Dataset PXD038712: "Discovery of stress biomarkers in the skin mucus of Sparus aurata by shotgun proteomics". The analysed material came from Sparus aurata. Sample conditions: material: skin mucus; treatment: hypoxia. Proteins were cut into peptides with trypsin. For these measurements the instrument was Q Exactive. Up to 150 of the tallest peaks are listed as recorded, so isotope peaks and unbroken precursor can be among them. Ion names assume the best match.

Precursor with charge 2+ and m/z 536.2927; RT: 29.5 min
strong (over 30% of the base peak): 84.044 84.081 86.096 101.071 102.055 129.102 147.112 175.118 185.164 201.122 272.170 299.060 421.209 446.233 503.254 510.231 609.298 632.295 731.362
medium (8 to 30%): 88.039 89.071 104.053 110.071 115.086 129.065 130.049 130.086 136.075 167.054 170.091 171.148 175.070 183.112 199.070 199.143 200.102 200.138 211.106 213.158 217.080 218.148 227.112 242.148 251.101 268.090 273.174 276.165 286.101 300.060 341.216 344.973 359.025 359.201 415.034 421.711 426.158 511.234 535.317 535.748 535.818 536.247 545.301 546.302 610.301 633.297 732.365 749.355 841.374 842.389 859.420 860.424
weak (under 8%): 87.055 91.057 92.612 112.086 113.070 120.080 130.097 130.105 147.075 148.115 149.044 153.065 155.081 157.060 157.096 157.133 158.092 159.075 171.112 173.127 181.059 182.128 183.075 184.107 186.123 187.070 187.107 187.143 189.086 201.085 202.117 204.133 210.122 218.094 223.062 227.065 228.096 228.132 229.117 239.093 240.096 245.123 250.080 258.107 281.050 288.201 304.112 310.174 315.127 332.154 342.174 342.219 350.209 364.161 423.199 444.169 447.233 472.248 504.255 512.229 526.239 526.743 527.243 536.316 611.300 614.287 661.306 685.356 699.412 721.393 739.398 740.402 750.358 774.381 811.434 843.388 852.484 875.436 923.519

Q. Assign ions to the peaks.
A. [(175.118, "y1+ +R"), (359.201, "y3+ +PS"), (446.233, "y4+ +S"), (503.254, "y5+ +G"), (632.295, "y6+ +E"), (731.362, "y7+ +V"), (859.420, "y8+ +Q"), (213.158, "b2+ +VL"), (341.216, "b3+ +Q"), (158.092, "y1-NH3+"), (245.123, "y2-NH3+"), (342.174, "y3-NH3+"), (614.287, "y6-H2O+"), (842.389, "y8-NH3+"), (421.209, "y8-H2O++"), (185.164, "a2+"), (84.044, "immonium E-H2O"), (86.096, "immonium L/I"), (101.071, "immonium Q"), (102.055, "immonium E"), (112.086, "immonium R-NH3"), (342.219, "b3+ iso1"), (421.711, "y8-H2O++ iso1"), (447.233, "y4+ iso1"), (504.255, "y5+ iso1"), (633.297, "y6+ iso1"), (732.365, "y7+ iso1"), (843.388, "y8-NH3+ iso1"), (860.424, "y8+ iso1")]

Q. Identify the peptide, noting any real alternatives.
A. {"VLQVEGSPSR": 0.99}